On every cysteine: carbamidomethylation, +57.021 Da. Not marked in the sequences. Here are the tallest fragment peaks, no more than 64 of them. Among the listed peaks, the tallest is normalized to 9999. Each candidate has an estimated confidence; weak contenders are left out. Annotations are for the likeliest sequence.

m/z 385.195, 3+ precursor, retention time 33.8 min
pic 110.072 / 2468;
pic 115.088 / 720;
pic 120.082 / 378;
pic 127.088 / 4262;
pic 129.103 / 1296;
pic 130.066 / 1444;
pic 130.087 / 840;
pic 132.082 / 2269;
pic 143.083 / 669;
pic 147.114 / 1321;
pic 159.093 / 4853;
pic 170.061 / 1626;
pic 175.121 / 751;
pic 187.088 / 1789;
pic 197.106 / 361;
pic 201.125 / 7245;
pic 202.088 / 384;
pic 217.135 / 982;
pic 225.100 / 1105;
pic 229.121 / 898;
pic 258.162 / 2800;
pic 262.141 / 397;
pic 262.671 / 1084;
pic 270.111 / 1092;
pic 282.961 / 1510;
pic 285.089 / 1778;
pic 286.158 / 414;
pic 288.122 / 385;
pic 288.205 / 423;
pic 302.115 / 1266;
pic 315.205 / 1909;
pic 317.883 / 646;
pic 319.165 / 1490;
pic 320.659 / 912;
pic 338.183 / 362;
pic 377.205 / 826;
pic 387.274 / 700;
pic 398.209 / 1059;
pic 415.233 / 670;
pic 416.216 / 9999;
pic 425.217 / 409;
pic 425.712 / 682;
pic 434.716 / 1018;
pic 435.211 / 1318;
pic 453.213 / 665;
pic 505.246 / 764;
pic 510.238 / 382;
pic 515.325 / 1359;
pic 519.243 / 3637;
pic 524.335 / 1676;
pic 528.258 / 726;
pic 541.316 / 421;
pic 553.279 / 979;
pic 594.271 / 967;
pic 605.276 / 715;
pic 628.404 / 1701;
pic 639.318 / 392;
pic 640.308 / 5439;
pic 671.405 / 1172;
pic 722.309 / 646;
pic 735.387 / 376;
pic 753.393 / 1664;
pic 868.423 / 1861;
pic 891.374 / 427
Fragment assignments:
  110.072 H immonium
  129.103 y1-H2O
  130.087 y1-NH3
  147.114 y1
  159.093 W immonium
  197.106 int. SH-CO
  201.125 int. IS
  225.100 int. SH
  229.121 int. DI
  258.162 a2
  262.141 y2
  270.111 int. PGN[Deamidated]
  286.158 b2
  302.115 int. WD
  319.165 y3
  320.659 y6²⁺
  338.183 int. ISH
  377.205 y7²⁺
  398.209 y4-H2O
  416.216 y4
  425.712 y8-H2O²⁺
  434.716 y8²⁺
  453.213 int. DISH
  519.243 y9-NH3²⁺
  553.279 y5
  640.308 y6
  735.387 y7-H2O
  753.393 y7
  868.423 y8
Interpretation: VWDISHPGN[Deamidated]K
Match confidence: secure
Next best: nothing close
Formula: C52H76N14O16 | Calculated mass: 1152.5564 Da | Bonds covered: 8 of 9 | Precursor neutral mass: 1152.563 Da | Stretches of unproven order: V1-W2

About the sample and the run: This sample is of Homo sapiens origin. The protease used was trypsin. For these spectra the fragmentation method was HCD.